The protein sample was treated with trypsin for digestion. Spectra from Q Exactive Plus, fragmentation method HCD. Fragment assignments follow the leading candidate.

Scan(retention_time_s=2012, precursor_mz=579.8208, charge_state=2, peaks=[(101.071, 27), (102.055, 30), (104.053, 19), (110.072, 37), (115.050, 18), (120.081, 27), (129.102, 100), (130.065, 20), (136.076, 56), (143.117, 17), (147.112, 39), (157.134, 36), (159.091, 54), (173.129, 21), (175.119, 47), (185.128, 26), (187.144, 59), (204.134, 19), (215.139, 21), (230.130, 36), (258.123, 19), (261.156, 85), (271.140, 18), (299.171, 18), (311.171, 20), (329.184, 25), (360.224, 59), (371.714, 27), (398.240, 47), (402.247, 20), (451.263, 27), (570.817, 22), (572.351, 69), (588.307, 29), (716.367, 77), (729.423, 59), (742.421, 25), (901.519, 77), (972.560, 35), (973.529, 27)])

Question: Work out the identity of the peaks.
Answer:
- 175.119: y1 +R
- 402.247: y3 +NI
- 572.351: y5 +GI
- 901.519: y7 +SK[+114.0429]
- 451.263: y7^2+
- 972.560: y8 +A
- 258.123: b2 +WA
- 230.130: a2
- 570.817: precursor-18^2+
- 398.240: internal-GINI
- 159.091: W immonium

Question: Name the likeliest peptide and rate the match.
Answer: WASK[+114.0429]GINIR
How sure: very high, 98%

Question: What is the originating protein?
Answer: Glucomannan 4-beta-mannosyltransferase 2 (CSLA2, Q9FNI7), residues 153 to 161 (shared; other genes: 3).